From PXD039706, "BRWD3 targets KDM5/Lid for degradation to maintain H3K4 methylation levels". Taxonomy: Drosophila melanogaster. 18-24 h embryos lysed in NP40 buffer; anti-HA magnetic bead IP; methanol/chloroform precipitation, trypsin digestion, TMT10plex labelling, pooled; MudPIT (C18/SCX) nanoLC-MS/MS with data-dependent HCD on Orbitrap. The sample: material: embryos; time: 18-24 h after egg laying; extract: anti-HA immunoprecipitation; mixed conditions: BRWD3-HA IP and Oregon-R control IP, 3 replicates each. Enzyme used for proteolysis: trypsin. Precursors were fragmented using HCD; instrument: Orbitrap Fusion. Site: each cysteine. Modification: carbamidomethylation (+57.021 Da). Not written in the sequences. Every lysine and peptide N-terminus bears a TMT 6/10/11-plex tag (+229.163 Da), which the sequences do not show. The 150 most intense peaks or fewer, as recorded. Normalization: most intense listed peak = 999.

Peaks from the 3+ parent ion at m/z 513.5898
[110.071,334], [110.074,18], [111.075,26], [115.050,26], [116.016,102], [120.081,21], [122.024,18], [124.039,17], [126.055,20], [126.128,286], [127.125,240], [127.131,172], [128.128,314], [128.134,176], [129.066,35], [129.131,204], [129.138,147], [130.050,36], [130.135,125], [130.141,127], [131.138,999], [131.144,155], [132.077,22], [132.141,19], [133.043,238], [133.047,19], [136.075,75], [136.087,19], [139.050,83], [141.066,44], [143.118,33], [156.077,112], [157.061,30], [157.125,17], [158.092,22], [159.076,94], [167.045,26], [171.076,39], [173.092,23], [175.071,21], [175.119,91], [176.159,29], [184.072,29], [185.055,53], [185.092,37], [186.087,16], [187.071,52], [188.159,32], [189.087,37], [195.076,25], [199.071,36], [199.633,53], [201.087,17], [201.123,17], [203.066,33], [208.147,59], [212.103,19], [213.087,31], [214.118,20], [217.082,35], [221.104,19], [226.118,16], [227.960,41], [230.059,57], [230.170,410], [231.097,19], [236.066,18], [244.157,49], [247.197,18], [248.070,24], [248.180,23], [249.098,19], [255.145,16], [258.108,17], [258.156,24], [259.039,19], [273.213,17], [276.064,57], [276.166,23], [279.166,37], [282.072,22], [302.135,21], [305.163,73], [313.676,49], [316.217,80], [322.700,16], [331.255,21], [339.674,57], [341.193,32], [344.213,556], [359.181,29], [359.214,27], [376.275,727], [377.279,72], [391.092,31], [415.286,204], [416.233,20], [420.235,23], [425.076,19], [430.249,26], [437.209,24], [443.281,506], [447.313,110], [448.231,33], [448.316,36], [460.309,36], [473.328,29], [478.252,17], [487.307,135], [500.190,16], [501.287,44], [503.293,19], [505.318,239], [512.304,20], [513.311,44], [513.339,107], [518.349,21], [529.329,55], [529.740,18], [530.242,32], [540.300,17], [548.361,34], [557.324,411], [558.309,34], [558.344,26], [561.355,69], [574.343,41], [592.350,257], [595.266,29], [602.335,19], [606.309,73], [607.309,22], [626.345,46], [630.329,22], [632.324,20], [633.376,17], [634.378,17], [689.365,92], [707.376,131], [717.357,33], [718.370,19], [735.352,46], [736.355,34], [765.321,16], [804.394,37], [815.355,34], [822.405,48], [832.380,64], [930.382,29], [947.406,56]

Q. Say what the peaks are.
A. y1 +K (376.275) | y2 +E (505.318) | y3 +S (592.350) | y4 +D (707.376) | y5 +D (822.405) | b1 +N (344.213) | b2 +V (443.281) | b3 +N (557.324) | b4 +C (717.357) | b5 +D (832.380) | b6 +D (947.406) | y2-18 (487.307) | y2-18^2 (244.157) | y3-18 (574.343) | y4-18 (689.365) | y5-18 (804.394) | b3-17 (540.300) | b5-17 (815.355) | b6-17 (930.382) | a1 (316.217) | a2 (415.286) | a3 (529.329) | int DS-28 (175.071) | int DS-18 (185.055) | int SE-28 (189.087) | int SE-18 (199.071) | int DS (203.066) | int VN (214.118) | int SE (217.082) | int CD-28 (248.070) | int CD (276.064) | int CDD (391.092) | imm(C(cam)) (133.043) | intact tag (230.170) | tag reporter (126.128) | tag reporter (127.125) | tag reporter (127.131) | tag reporter (128.128) | tag reporter (128.134) | tag reporter (129.131) | tag reporter (129.138) | tag reporter (130.135) | tag reporter (130.141) | tag reporter (131.138) | tag reporter (131.144) | tag reporter+i (132.141) | y1+i (377.279)

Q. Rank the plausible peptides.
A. NVNCDDSEK (almost certain)

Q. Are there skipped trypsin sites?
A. No site was missed.

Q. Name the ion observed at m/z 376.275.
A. The identity of the m/z 376.275 peak is y1: the last residue (K), charge 1+.